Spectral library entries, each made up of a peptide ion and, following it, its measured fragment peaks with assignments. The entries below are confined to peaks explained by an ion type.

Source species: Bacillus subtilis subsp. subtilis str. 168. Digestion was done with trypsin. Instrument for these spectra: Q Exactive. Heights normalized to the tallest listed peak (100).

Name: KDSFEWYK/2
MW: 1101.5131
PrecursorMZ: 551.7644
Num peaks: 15
102.055 8 E immonium
120.081 14 F immonium
129.102 100 y1-H2O
130.086 41 y1-NH3
136.076 63 Y immonium
147.113 48 y1
159.092 15 W immonium
227.103 5 b2-NH3
244.130 4 b2
310.177 22 y2
364.151 6 int SFE
479.181 8 int DSFE
496.254 8 y3
859.394 12 y6
974.419 29 y7
Conf.: confident